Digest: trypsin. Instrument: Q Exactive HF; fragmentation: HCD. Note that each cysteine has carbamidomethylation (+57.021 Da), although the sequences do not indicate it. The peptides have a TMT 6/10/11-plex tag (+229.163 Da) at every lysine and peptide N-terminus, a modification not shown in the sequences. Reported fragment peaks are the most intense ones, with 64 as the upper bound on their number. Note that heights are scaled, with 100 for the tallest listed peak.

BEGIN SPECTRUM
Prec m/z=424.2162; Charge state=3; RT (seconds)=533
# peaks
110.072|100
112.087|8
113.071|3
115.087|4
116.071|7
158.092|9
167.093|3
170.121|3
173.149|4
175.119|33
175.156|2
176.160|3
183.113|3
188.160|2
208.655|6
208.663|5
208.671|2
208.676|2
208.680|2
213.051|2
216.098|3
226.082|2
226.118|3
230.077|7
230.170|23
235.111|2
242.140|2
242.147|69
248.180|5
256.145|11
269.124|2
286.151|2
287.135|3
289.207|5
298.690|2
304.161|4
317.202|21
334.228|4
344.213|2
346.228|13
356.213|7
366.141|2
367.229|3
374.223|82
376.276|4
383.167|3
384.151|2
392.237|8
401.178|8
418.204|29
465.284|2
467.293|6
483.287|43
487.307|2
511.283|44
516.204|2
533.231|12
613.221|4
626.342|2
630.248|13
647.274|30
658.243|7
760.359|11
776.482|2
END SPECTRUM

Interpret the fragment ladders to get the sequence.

Precursor m/z 424.2162, charge 3+, neutral mass 1269.627 Da.

Reading from the C-terminal end, the y series starts at water plus a proton (19.018):
y1 175.119: +156.101 = R
y2 304.161: +129.042 = E
y3 418.204: +114.043 = N
y4 533.231: +115.027 = D
y5 647.274: +114.043 = N
y6 760.359: +113.085 = L/I
From the final y ion to the whole peptide (MH+): 510.28 = an unread stretch

b series read N-terminus first; origin at a proton (1.007):
b1 317.202: +316.195 = S with the terminal +229.16
b2 374.223: +57.021 = G
b3 511.283: +137.060 = H

Matched to SGHLNDNER, 1269.626 Da calc. Telling L from I takes more than these masses.

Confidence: 0.99
What each peak is: 110.072: H immonium, 112.087: R-NH3 immonium, 158.092: y1-NH3, 175.119: y1, 230.077: int ND, 230.170: cleaved tag, 256.145: b3++, 286.151: y2-H2O, 287.135: y2-NH3, 289.207: a1, 304.161: y2, 317.202: b1, 346.228: a2, 356.213: b2-H2O, 374.223: b2, 401.178: y3-NH3, 418.204: y3, 483.287: a3, 511.283: b3, 516.204: y4-NH3, 533.231: y4, 630.248: y5-NH3, 647.274: y5, 760.359: y6